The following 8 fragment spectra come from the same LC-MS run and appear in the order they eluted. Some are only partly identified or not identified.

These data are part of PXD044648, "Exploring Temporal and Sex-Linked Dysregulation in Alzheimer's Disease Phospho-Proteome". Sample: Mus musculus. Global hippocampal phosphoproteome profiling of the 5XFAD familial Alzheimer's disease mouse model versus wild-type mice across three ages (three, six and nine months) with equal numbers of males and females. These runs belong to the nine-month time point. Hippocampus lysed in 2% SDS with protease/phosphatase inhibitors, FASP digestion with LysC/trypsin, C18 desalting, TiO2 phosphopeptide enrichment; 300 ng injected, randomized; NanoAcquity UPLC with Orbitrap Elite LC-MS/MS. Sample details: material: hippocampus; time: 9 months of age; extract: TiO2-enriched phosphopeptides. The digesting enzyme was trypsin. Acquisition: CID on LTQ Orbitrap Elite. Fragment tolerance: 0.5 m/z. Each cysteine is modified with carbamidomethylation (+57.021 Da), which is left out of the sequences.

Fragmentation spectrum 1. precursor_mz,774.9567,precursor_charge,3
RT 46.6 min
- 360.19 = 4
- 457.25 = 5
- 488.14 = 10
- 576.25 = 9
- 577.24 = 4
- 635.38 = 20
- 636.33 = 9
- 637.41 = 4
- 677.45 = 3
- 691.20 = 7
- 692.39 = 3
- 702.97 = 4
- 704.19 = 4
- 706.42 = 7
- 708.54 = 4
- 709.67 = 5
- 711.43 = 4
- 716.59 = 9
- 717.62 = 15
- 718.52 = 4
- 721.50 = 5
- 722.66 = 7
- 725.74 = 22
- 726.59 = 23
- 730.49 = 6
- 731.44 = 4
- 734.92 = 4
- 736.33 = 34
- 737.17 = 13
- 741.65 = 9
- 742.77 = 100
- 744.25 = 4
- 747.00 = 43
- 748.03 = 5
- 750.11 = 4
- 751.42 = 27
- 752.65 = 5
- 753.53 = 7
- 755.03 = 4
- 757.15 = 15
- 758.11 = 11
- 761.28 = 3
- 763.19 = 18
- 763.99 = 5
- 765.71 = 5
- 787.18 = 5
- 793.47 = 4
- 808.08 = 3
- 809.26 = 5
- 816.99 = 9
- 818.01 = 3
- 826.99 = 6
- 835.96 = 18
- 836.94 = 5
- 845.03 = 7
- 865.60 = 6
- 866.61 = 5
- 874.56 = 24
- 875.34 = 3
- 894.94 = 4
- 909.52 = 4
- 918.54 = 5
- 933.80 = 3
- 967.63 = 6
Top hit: ACSAGEDPNGSDS(+79.97)SDSAFQNAR, probability 0.30 or ACSAGEDPNGS(+79.97)DSSDSAFQNAR, probability 0.30 or ACSAGEDPNGSDSS(+79.97)DSAFQNAR, probability 0.25 or none of these, probability 0.15
The site of the modification is ambiguous.
Peak assignments (best match):
742.77 precursor-H3PO4 3+
874.56 y16 2+
635.38 y5
835.96 b17-H2O 2+
816.99 y15 2+
576.25 b6
636.33 y5 M+1
691.20 b7
706.42 y6
793.47 y7
711.43 y13 2+
577.24 b6 M+1
360.19 y3
692.39 b7 M+1

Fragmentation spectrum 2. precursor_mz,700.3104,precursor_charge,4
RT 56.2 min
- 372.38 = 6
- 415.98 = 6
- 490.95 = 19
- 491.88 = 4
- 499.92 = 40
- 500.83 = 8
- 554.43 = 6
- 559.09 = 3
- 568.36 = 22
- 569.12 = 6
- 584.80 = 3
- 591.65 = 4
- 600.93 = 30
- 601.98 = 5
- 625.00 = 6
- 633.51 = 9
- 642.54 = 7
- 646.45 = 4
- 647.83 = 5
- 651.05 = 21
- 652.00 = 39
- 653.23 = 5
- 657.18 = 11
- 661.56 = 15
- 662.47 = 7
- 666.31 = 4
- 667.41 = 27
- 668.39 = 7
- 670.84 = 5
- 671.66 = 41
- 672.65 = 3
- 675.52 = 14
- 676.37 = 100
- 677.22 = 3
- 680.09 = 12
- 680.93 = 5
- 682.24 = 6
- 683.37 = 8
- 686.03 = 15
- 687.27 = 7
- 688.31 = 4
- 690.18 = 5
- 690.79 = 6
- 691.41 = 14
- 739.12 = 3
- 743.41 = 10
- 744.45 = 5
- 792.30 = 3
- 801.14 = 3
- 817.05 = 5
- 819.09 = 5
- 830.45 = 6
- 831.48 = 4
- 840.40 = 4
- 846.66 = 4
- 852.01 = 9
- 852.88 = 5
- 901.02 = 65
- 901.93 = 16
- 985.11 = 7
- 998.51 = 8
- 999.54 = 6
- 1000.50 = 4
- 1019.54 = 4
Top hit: AEPHSEDDSRDAS(+79.97)PPEPASPTIGLDK, probability 0.70 or AEPHS(+79.97)EDDSRDASPPEPASPTIGLDK, probability 0.10 or AEPHSEDDS(+79.97)RDASPPEPASPTIGLDK, probability 0.10
The site of the modification is ambiguous.
Peak assignments (best match):
901.02 b16 2+
499.92 y10 2+
600.93 b16 3+ or b17-H3PO4 3+
568.36 b16-H3PO4 3+
651.05 b6 or b18-H2O 3+
661.56 y13 2+
686.03 b19 3+ or b20-H3PO4 3+
657.18 b18 3+
743.41 y7
633.51 b17 3+
852.01 b16-H3PO4 2+
998.51 y10
830.45 y8
999.54 y10 M+1
744.45 y7 M+1
690.18 b13-H3PO4 2+
646.45 y6
831.48 y8 M+1

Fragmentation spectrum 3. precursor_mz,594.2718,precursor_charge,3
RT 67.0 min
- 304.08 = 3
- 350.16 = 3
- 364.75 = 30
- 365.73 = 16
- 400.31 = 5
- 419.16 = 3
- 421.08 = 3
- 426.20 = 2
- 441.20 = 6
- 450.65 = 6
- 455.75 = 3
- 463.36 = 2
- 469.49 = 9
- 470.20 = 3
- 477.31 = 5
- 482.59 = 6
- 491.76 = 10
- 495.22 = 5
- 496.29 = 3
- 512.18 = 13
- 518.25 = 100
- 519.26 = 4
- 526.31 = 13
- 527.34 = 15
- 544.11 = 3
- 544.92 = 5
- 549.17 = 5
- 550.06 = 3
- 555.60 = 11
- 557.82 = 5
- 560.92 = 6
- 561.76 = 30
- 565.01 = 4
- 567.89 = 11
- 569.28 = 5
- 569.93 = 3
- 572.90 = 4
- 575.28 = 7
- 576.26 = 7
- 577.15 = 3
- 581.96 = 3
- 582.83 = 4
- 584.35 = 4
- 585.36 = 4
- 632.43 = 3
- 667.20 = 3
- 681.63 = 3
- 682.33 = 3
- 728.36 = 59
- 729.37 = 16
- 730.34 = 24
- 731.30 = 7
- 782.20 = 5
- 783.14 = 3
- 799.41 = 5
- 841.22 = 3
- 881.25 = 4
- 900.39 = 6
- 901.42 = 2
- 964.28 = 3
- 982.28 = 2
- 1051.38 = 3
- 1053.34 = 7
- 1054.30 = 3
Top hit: ST(+79.97)PTAEDVTAPLVDER, probability 0.50 or S(+79.97)TPTAEDVTAPLVDER, probability 0.35 or STPT(+79.97)AEDVTAPLVDER, probability 0.15
The site of the modification is ambiguous.
Peak assignments (best match):
518.25 y4
728.36 y6
561.76 precursor-H3PO4 3+
364.75 y6 2+
730.34 b14-H2O 2+
729.37 y6 M+1
527.34 b10 2+
491.76 b9 2+
1053.34 b10
900.39 y8
450.65 y8 2+
569.28 b6-H3PO4
782.20 b7
799.41 y7
557.82 y10 2+
519.26 y4 M+1
881.25 b8
964.28 b9-H2O
304.08 y2
667.20 b6
783.14 b7 M+1
419.16 y3
1054.30 b10 M+1
982.28 b9
901.42 y8 M+1

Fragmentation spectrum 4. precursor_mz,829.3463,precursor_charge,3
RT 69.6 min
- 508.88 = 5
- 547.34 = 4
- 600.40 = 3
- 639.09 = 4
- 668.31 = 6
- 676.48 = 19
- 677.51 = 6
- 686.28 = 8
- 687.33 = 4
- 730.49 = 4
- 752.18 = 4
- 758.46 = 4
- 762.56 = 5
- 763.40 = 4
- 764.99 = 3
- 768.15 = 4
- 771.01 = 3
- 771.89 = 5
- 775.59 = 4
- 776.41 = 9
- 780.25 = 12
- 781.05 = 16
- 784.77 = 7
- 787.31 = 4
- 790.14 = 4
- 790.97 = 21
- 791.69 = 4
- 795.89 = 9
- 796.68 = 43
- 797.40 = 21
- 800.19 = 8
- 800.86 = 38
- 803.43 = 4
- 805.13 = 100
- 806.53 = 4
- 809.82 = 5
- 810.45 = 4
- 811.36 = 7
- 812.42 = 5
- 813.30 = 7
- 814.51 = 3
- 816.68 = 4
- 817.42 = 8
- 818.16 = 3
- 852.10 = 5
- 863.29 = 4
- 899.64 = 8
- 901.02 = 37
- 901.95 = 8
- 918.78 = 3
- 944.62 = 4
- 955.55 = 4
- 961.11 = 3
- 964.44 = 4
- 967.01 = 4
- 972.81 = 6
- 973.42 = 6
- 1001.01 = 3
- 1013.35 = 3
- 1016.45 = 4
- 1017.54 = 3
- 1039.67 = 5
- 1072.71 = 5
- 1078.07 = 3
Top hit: EDSPLGSPGS(+79.97)QPGT(+79.97)PDEQPVFGK, probability 0.80 or EDSPLGS(+79.97)PGSQPGT(+79.97)PDEQPVFGK, probability 0.10
The site of the modification is ambiguous.
Peak assignments (best match):
796.68 precursor-H3PO4 3+
901.02 y16 2+
676.48 y12 2+
686.28 b7
547.34 y5
1016.45 y9
687.33 b7 M+1

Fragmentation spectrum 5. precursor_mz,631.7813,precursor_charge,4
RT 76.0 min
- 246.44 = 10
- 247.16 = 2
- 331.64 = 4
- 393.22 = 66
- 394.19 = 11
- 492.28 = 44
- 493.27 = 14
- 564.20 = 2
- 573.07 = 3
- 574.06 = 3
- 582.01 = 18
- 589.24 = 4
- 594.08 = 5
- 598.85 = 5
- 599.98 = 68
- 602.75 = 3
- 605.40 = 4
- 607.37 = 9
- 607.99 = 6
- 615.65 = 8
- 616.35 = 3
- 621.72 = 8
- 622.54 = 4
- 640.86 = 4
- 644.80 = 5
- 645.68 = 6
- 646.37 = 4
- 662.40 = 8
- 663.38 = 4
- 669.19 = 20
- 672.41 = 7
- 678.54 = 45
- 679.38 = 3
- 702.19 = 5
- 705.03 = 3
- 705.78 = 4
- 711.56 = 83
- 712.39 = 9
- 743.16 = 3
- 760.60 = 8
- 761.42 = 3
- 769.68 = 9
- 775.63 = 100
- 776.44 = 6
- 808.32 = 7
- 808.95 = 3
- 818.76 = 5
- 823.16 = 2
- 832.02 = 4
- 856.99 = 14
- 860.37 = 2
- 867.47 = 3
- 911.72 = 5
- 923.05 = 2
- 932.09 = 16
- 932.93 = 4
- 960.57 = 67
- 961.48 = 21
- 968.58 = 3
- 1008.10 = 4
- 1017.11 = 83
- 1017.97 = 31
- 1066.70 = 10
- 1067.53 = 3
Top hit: S(+79.97)LPELDRDKSDSET(+79.97)EGLVFAR, probability 0.50 or S(+79.97)LPELDRDKSDS(+79.97)ETEGLVFAR, probability 0.20 or SLPELDRDKS(+79.97)DSET(+79.97)EGLVFAR, probability 0.10 or S(+79.97)LPELDRDKS(+79.97)DSETEGLVFAR, probability 0.10
The site of the modification is ambiguous.
Peak assignments (best match):
1017.11 b17 2+
711.56 b18 3+
960.57 b16 2+
393.22 y3
678.54 b17 3+
492.28 y4
669.19 b11 2+
932.09 b15 2+
493.27 y4 M+1
394.19 y3 M+1
246.44 y2 or y4 2+
1066.70 b18 2+
607.37 precursor-H3PO4 4+
662.40 y6
911.72 b16-H3PO4 2+
605.40 y5
867.47 b14 2+

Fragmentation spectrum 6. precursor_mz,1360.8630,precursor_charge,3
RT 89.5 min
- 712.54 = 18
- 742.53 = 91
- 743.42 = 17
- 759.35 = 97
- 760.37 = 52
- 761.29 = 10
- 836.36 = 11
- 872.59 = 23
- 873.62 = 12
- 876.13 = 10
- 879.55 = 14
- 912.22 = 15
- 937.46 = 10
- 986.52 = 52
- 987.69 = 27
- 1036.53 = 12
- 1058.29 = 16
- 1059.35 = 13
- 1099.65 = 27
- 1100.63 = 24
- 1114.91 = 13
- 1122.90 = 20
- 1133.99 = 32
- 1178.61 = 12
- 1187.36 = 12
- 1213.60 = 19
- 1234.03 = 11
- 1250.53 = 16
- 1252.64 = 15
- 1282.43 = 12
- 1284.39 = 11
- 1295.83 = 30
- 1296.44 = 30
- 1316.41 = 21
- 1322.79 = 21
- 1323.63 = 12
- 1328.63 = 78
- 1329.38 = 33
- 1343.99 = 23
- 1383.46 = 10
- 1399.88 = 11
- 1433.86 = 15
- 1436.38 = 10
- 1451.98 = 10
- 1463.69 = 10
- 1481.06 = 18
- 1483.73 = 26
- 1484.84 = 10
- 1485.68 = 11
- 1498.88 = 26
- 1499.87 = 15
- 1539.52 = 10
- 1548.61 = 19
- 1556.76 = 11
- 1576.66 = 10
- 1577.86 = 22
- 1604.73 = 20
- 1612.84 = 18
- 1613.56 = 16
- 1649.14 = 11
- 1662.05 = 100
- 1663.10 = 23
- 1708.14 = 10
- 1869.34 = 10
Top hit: DETEYEYS(+79.97)GS(+79.97)EEEEEENDSGEPSSILNLPGESTLR, probability 0.25 or DET(+79.97)EYEYS(+79.97)GSEEEEEENDSGEPSSILNLPGESTLR, probability 0.20 or DET(+79.97)EYEYSGS(+79.97)EEEEEENDSGEPSSILNLPGESTLR, probability 0.15 or none of these, probability 0.40
The site of the modification is ambiguous.
Peak assignments (best match):
1662.05 b28 2+
759.35 y7
742.53 y14 2+
1328.63 precursor-H3PO4 3+
760.37 y7 M+1
986.52 y9
987.69 y9 M+1
1099.65 y10
1483.73 y14
872.59 y8
1316.41 y24 2+
1612.84 y15
1250.53 b21-H3PO4 2+
1058.29 y20 2+
912.22 b7-H2O
873.62 y8 M+1
1187.36 y22 2+
1484.84 y14 M+1

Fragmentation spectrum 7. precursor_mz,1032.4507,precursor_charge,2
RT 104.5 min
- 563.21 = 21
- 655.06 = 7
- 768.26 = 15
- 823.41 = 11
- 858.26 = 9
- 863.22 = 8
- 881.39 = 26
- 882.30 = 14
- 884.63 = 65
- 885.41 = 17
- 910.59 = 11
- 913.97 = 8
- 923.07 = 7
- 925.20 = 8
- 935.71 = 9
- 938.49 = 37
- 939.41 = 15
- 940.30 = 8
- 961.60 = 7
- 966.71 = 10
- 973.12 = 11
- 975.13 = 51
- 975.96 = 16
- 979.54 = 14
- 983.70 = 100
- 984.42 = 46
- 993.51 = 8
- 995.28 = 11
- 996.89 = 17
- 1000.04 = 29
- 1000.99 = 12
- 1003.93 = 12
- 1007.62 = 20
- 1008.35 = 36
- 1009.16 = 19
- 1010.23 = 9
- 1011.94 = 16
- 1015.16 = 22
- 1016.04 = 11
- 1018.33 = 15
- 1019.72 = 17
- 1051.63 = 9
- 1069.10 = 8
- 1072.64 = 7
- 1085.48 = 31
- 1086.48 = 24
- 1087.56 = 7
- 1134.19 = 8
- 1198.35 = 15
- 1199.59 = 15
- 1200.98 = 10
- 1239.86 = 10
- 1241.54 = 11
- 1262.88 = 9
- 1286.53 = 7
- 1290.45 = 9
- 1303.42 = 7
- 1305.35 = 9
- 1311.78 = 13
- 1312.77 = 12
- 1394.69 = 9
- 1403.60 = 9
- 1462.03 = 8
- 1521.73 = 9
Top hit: S(+79.97)EPDDELLFDFLNSSQK, probability 0.99
Peak assignments:
983.70 precursor-H3PO4 2+
884.63 y15 2+
938.49 y8
1085.48 y9
881.39 b8-H3PO4
1086.48 y9 M+1
563.21 y5
939.41 y8 M+1
768.26 b7-H3PO4
1198.35 y10
882.30 b8-H3PO4 M+1
1311.78 y11
1312.77 y11 M+1
1241.54 b10
823.41 y7
1403.60 b12-H3PO4
1290.45 b11-H3PO4
655.06 b6-H3PO4

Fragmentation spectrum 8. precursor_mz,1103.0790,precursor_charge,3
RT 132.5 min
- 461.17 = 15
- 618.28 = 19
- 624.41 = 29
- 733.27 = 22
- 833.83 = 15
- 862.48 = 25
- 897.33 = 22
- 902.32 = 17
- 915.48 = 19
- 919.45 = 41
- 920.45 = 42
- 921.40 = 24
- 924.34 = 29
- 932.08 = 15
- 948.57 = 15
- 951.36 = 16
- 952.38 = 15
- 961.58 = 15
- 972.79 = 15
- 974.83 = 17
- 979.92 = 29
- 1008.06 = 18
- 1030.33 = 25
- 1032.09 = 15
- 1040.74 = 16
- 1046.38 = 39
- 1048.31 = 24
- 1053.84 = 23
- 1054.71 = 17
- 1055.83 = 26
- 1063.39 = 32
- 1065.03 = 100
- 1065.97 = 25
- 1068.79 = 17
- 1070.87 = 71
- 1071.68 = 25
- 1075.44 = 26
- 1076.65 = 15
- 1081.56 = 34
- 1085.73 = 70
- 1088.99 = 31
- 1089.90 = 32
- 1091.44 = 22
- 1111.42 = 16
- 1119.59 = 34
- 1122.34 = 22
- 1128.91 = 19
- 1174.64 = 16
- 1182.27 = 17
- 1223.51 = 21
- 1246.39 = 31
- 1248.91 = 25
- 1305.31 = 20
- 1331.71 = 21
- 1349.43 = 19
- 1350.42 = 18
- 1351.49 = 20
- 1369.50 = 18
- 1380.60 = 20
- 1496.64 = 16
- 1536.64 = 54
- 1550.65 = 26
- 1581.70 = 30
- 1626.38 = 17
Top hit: EGS(+79.97)SEKDEGEQEEEEGETEAEGEGEEAEAK, probability 0.50 or EGSS(+79.97)EKDEGEQEEEEGETEAEGEGEEAEAK, probability 0.35
The site of the modification is ambiguous.
Peak assignments (best match):
1070.87 precursor-H3PO4 3+
1536.64 b28-H2O 2+
919.45 y9
1046.38 b19-H3PO4 2+
1081.56 b20-H3PO4 2+
1119.59 y11
924.34 b8-H2O
979.92 b17 2+
862.48 y8
1048.31 y10
897.33 y17 2+
733.27 y7
1223.51 b22 2+
1331.71 y13-H2O
915.48 b16 2+
1349.43 y13
1350.42 y13 M+1
1369.50 y25 2+
1496.64 b28-H3PO4 2+ or b13-H2O
1174.64 b22-H3PO4 2+ or y22-H2O 2+
1111.42 b10-NH3